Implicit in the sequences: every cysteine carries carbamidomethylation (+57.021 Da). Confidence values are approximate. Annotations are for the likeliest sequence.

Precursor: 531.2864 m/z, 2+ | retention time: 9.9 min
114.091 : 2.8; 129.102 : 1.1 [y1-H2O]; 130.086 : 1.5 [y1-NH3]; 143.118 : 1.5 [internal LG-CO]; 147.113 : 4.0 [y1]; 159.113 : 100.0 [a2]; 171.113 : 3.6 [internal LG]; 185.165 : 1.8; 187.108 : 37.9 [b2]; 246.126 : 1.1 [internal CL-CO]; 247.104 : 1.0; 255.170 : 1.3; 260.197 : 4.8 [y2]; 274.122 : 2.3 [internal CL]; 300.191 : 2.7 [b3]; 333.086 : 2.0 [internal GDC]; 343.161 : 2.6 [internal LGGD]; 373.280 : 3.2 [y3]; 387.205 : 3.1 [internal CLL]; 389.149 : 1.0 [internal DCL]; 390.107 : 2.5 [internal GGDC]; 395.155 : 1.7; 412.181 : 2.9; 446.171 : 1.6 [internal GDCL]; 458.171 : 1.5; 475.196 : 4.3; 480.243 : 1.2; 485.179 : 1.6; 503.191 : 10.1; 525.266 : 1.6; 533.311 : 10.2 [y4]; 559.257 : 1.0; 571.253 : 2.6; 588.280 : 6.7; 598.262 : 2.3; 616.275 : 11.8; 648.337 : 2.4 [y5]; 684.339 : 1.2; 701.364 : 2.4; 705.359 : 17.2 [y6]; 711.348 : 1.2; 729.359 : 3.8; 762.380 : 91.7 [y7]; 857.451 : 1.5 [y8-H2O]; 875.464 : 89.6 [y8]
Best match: SVLGGDCLLK
Assignment confidence: 99%
Monoisotopic mass: 1060.5587 Da
Precursor mass error: -0.4 ppm
Matched intensity: 86%
Bonds covered: 8 of 9
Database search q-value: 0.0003
Order not shown by the fragments: S1-V2

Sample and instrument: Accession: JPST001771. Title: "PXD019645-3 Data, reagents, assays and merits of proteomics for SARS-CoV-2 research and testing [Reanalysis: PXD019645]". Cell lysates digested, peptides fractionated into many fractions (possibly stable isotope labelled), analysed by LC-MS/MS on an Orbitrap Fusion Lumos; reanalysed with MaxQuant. Recorded for this sample: material: cells. The sample was digested using trypsin. The instrument in this experiment was Orbitrap Fusion Lumos.